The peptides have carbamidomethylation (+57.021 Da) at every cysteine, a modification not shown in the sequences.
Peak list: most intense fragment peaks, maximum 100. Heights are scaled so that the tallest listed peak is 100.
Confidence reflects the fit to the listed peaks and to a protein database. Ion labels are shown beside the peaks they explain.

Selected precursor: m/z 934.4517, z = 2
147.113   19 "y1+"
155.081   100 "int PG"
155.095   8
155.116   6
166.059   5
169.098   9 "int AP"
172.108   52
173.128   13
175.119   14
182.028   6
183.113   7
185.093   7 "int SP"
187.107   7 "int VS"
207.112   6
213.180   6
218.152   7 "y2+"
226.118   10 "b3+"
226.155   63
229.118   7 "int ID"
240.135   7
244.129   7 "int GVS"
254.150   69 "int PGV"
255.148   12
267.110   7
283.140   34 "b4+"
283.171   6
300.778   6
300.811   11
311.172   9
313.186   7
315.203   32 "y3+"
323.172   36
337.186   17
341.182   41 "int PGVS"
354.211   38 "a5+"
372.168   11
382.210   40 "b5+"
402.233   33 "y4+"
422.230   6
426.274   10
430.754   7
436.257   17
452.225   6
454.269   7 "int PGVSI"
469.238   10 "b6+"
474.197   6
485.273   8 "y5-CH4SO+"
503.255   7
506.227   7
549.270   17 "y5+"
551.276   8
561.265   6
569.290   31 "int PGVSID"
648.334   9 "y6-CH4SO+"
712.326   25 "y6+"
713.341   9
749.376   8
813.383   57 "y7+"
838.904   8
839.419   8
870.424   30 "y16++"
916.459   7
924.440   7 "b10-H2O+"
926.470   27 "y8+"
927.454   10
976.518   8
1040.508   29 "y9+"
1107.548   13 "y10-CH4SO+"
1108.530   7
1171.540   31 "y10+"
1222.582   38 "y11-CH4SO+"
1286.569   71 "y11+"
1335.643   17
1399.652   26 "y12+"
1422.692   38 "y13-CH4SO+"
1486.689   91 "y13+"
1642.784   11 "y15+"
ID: GAPGVSIDMNITYM[+15.9949]SPAK
Certainty: secure, 99%
Mods: oxidation on M14
Calculated monoisotopic mass: 1866.8856 Da
Precursor error: +1.8 ppm
Bonds covered: 16 of 17
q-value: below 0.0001
From protein: Acyl-coenzyme A thioesterase 13 (Acot13, A6KLF5)
Protein's organism: Rattus norvegicus
Measured neutral mass: 1866.889 Da

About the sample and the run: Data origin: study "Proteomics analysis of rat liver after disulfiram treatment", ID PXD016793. The biological material was derived from Rattus norvegicus. The sample: strain: Sprague-Dawley; material: liver; treatment: disulfiram; dose: 100 mg/kg body weight; medium: standard diet; time: 12 weeks. Digestion: trypsin. Fragmentation was carried out by HCD, with Q Exactive as the instrument.